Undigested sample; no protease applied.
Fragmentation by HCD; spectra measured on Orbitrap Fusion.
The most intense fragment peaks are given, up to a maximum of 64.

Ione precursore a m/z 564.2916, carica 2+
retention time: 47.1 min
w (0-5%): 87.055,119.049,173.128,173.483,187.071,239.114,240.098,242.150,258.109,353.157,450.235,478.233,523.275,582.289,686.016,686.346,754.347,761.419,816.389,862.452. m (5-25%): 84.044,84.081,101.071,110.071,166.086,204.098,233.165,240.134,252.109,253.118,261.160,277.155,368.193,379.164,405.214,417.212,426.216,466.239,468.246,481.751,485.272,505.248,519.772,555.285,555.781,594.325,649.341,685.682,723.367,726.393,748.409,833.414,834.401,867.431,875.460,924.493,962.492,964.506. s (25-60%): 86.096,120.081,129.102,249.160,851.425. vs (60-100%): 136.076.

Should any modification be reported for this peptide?
No, nothing to report.

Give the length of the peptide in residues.
It has 9 residues.

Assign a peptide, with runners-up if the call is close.
YLQEKVNSF [0.99]

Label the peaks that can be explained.
84.044 (imm(E-18)) | 84.081 (imm(K-17)) | 86.096 (imm(L/I)) | 87.055 (imm(N)) | 101.071 (imm(Q)) | 120.081 (imm(F)) | 136.076 (imm(Y)) | 166.086 (y1) | 240.098 (int. QE-18) | 242.150 (int. LQ) | 249.160 (a2) | 253.118 (y2) | 258.109 (int. QE) | 277.155 (b2) | 405.214 (b3) | 417.212 (y7-18^2+) | 426.216 (y7^2+) | 481.751 (b8^2+) | 485.272 (int. QEKV) | 555.285 (prec-18^2+) | 555.781 (prec-17^2+) | 594.325 (y5) | 723.367 (y6) | 761.419 (b6) | 833.414 (y7-18) | 834.401 (y7-17) | 851.425 (y7) | 875.460 (b7) | 962.492 (b8) | 964.506 (y8)
Apparently also in the isolation window: FLITHNPTNA (2+, m/z 564.30): 204.098 (y2) | 261.160 (b2) | 726.393 (b6) | 754.347 (y7) | 867.431 (y8) | 924.493 (b8)